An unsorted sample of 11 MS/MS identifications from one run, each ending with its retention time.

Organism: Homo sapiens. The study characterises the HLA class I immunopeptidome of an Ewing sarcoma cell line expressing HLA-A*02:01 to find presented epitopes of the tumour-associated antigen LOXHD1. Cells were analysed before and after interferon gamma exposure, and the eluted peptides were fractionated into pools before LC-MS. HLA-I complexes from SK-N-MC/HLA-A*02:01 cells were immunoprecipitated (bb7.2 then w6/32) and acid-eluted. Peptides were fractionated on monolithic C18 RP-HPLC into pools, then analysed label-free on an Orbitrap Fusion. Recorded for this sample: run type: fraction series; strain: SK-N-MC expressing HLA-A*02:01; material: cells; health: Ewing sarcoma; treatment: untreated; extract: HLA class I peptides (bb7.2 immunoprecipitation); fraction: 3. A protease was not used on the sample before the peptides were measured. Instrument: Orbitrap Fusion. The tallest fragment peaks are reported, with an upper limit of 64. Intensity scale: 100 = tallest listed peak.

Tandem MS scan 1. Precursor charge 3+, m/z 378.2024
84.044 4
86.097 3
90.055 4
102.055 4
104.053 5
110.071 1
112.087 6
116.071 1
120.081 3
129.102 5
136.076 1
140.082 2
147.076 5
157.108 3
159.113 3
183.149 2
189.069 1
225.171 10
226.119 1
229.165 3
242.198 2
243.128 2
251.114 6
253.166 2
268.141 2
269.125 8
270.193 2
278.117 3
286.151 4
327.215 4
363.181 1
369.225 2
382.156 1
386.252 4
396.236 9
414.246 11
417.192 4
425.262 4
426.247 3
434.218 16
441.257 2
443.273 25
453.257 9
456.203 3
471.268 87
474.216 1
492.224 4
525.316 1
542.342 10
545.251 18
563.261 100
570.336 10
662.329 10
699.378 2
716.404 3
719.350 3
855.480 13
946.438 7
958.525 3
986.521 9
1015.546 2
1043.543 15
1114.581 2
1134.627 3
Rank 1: RIGSGVERMGA
P(correct): 99%
Peak annotations: imm(E-H2O) = 84.044 | imm(L/I) = 86.097 | y1 = 90.055 | imm(E) = 102.055 | imm(M) = 104.053 | imm(R-NH3) = 112.087 | y2 = 147.076 | MG internal = 189.069 | a2 = 242.198 | b2-NH3 = 253.166 | ER-H2O internal = 268.141 | b2 = 270.193 | y3 = 278.117 | ER internal = 286.151 | b3 = 327.215 | a4 = 386.252 | b4-H2O = 396.236 | b4 = 414.246 | y4-NH3 = 417.192 | y4 = 434.218 | a5 = 443.273 | b5-H2O = 453.257 | b5 = 471.268 | ERMG internal = 474.216 | a6 = 542.342 | y5-H2O = 545.251 | y5 = 563.261 | b6 = 570.336 | y6 = 662.329 | b7 = 699.378 | y7 = 719.350 | b8 = 855.480 | a9 = 958.525 | b9 = 986.521 | a10 = 1015.546 | b10 = 1043.543
Recorded at 32.4 min

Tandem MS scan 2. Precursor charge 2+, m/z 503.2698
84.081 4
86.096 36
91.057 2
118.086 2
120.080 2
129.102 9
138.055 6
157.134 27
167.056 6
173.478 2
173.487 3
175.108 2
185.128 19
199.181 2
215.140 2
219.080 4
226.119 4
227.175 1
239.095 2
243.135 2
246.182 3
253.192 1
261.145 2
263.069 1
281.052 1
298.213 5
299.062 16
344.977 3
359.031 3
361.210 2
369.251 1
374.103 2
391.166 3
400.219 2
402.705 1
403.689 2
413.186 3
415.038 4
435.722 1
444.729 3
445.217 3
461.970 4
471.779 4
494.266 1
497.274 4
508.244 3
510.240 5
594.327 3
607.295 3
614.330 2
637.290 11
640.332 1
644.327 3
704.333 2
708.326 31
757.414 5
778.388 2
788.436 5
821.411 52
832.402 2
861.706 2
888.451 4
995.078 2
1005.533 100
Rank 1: ALLAEM[Oxidation]DKV
P(correct): 99%
Peak annotations: imm(K-NH3) = 84.081 | imm(L/I) = 86.096 | y1 = 118.086 | a2 = 157.134 | b2 = 185.128 | LL-CO internal = 199.181 | LL internal = 227.175 | y2 = 246.182 | M[Oxidation]D internal = 263.069 | b3 = 298.213 | y3 = 361.210 | b4 = 369.251 | M[Oxidation]DK internal = 391.166 | b8-H2O++ = 435.722 | b8++ = 444.729 | prec-H2O++ = 494.266 | y4 = 508.244 | y5 = 637.290 | y6-CH4SO = 644.327 | y6 = 708.326 | y7-CH4SO = 757.414 | y7 = 821.411 | b8 = 888.451 | prec = 1005.533
Likely co-fragmented peptide: AM[Oxidation]PPPPPQGV [z=2] - y2 = 175.108 | b2 = 219.080 | y4 = 400.219 | b4 = 413.186 | y5 = 497.274 | b5 = 510.240 | y6 = 594.327 | b6 = 607.295 | y8 = 788.436 | b8 = 832.402
Recorded at 44.6 min

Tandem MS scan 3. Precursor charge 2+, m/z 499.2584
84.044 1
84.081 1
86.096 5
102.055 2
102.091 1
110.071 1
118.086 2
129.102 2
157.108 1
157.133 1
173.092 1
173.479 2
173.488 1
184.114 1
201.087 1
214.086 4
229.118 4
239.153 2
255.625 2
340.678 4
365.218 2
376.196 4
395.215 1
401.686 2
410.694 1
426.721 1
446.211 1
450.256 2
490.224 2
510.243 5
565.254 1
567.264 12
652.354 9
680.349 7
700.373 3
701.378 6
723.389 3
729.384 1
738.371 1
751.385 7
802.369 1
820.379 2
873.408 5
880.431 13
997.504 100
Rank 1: RTHDGLAEV
P(correct): 99%
Peak annotations: imm(E-H2O) = 84.044 | imm(L/I) = 86.096 | imm(E) = 102.055 | imm(H) = 110.071 | y1 = 118.086 | y2-H2O = 229.118 | b4++ = 255.625 | b6++ = 340.678 | b7++ = 376.196 | b3 = 395.215 | b4 = 510.243 | b5 = 567.264 | a6 = 652.354 | b6 = 680.349 | a7 = 723.389 | b7 = 751.385 | b8 = 880.431 | prec = 997.504
Recorded at 28.8 min

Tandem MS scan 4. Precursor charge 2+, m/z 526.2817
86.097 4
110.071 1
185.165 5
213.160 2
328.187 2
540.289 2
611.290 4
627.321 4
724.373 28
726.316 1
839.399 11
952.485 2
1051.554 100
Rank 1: VLDPSHRDI
P(correct): 99%
Peak annotations: imm(L/I) = 86.097 | imm(H) = 110.071 | a2 = 185.165 | b2 = 213.160 | b3 = 328.187 | y4 = 540.289 | y5 = 627.321 | y6 = 724.373 | y7 = 839.399 | y8 = 952.485 | prec = 1051.554
Recorded at 32.1 min

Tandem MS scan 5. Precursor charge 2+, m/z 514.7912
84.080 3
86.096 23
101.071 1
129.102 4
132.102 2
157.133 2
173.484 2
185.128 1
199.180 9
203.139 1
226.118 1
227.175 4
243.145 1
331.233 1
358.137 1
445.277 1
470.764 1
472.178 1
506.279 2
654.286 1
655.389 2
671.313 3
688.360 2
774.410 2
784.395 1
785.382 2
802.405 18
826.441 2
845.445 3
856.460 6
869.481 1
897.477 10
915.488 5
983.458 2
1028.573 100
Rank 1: ILNDQNKAL
P(correct): 99%
Peak annotations: imm(K-NH3) = 84.080 | imm(L/I) = 86.096 | imm(Q) = 101.071 | y1 = 132.102 | y2-H2O = 185.128 | a2 = 199.180 | y2 = 203.139 | b2 = 227.175 | y3 = 331.233 | NDQ internal = 358.137 | y4 = 445.277 | NDQN internal = 472.178 | prec-NH3++ = 506.279 | y6 = 688.360 | y7-H2O = 784.395 | y7-NH3 = 785.382 | y7 = 802.405 | b7 = 826.441 | a8 = 869.481 | b8 = 897.477 | y8 = 915.488 | prec = 1028.573
Recorded at 36.7 min

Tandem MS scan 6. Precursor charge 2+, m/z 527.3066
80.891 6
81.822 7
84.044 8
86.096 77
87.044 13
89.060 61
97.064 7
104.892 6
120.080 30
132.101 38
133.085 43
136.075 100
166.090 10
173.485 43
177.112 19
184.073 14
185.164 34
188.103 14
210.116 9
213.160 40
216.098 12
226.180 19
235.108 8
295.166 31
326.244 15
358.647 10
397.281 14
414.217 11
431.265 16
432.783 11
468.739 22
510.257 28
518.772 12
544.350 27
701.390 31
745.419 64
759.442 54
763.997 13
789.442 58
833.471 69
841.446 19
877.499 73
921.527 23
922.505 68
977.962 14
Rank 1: VLIAFSQYL
P(correct): 90%
Peak annotations: imm(Q-NH3) = 84.044 | imm(L/I) = 86.096 | imm(F) = 120.080 | y1 = 132.101 | imm(Y) = 136.075 | a2 = 185.164 | SQ-CO internal = 188.103 | b2 = 213.160 | SQ internal = 216.098 | FS internal = 235.108 | y2 = 295.166 | b3 = 326.244 | b4 = 397.281 | y4 = 510.257 | b5 = 544.350 | b7 = 759.442 | y7 = 841.446 | b8 = 922.505
Recorded at 108.4 min

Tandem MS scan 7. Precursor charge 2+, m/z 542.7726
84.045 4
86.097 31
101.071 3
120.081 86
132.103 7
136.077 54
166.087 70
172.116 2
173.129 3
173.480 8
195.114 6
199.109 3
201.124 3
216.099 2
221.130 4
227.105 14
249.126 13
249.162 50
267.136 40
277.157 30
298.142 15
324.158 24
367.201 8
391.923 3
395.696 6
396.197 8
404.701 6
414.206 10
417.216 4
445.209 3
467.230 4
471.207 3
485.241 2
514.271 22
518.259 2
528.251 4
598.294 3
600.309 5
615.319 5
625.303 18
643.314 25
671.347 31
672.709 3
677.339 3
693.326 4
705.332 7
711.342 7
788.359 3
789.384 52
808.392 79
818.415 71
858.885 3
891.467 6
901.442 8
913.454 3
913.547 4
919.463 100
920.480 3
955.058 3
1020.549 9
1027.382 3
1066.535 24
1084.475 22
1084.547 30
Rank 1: YLPPEAFTF
P(correct): 99%
Peak annotations: imm(E-H2O) = 84.045 | imm(L/I) = 86.097 | imm(F) = 120.081 | imm(Y) = 136.077 | y1 = 166.087 | PP internal = 195.114 | PE-CO internal = 199.109 | PE internal = 227.105 | y2-H2O = 249.126 | a2 = 249.162 | y2 = 267.136 | b2 = 277.157 | PEA internal = 298.142 | PPE internal = 324.158 | y3-H2O = 396.197 | y3 = 414.206 | PEAF internal = 445.209 | y4-H2O = 467.230 | y4 = 485.241 | b5 = 600.309 | PPEAFT internal = 643.314 | b6 = 671.347 | y6-H2O = 693.326 | y6 = 711.342 | y7 = 808.392 | b7 = 818.415 | a8 = 891.467 | b8 = 919.463 | prec = 1084.547
Recorded at 99.0 min

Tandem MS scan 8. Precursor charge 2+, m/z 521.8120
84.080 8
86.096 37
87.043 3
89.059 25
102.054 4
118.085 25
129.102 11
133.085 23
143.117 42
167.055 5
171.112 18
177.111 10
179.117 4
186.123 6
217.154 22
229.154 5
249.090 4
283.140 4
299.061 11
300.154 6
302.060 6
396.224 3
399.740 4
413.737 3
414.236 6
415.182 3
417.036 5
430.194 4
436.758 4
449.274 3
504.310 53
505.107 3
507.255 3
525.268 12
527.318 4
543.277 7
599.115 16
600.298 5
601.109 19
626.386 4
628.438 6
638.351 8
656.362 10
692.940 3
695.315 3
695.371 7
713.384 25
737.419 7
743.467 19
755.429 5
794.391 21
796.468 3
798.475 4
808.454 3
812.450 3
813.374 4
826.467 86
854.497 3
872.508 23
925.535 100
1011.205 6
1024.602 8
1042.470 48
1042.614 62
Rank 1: GLEDGKLIVV
P(correct): 99%
Peak annotations: imm(K-NH3) = 84.080 | imm(L/I) = 86.096 | imm(E) = 102.054 | y1 = 118.085 | a2 = 143.117 | b2 = 171.112 | GK internal = 186.123 | y2 = 217.154 | b3 = 300.154 | b8++ = 413.737 | DGKL internal = 414.236 | b4 = 415.182 | EDGK internal = 430.194 | y8++ = 436.758 | b6 = 600.298 | y6 = 628.438 | b7-H2O = 695.371 | b7 = 713.384 | y7 = 743.467 | a8 = 798.475 | b8-H2O = 808.454 | b8 = 826.467 | y8-H2O = 854.497 | y8 = 872.508 | b9 = 925.535 | prec = 1042.614
Recorded at 72.5 min

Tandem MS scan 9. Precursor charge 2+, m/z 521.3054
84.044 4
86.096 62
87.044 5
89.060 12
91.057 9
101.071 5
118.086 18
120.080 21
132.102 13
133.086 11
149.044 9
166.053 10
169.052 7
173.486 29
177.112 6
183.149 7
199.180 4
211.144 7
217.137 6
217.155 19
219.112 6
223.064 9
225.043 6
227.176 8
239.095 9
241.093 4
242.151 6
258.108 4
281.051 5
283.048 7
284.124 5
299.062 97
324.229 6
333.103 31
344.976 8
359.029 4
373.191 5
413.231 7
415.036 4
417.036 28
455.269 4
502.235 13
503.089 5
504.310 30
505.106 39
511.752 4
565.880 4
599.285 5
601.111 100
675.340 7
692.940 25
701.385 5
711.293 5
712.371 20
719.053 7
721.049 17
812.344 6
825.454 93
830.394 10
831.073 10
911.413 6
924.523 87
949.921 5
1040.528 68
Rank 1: MLQEPLLVV
P(correct): 99%
Peak annotations: imm(E-H2O) = 84.044 | imm(L/I) = 86.096 | imm(Q) = 101.071 | y1 = 118.086 | a2 = 217.137 | y2 = 217.155 | PLL internal = 324.229 | b3 = 373.191 | b4 = 502.235 | b5 = 599.285 | b6 = 712.371 | b7 = 825.454 | b8 = 924.523
Recorded at 99.3 min

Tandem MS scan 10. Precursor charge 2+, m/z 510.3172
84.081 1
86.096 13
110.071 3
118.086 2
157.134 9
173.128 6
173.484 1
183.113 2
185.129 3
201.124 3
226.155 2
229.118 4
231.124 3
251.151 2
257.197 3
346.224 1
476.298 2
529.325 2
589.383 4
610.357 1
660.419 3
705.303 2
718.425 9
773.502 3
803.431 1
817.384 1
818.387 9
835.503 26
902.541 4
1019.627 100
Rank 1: ALPKHLLEV
P(correct): 99%
Peak annotations: imm(K-NH3) = 84.081 | imm(L/I) = 86.096 | imm(H) = 110.071 | y1 = 118.086 | a2 = 157.134 | b2 = 185.129 | y2-H2O = 229.118 | LPKH internal = 476.298 | b5-H2O = 529.325 | PKHLL internal = 589.383 | y5 = 610.357 | b6 = 660.419 | PKHLLE internal = 718.425 | b7 = 773.502 | y7 = 835.503 | b8 = 902.541 | prec = 1019.627
Recorded at 56.1 min

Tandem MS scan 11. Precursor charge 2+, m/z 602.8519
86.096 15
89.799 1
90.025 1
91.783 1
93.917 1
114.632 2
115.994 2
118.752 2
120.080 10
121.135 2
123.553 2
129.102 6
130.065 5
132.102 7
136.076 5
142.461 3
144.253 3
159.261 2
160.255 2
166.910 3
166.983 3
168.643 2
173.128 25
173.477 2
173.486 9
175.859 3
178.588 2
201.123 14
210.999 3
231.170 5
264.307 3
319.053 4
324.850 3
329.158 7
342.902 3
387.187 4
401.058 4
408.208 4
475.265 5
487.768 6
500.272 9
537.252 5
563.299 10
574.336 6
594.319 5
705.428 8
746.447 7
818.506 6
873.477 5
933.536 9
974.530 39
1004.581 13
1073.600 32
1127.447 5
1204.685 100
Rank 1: SLADIKAGAFVL
P(correct): 99%
Peak annotations: imm(L/I) = 86.096 | imm(F) = 120.080 | y1 = 132.102 | a2 = 173.128 | b2 = 201.123 | y2 = 231.170 | b4 = 387.187 | b10++ = 487.768 | b5 = 500.272 | y7 = 705.428 | y8 = 818.506 | y9 = 933.536 | b10 = 974.530 | y10 = 1004.581 | b11 = 1073.600 | prec = 1204.685
Recorded at 88.1 min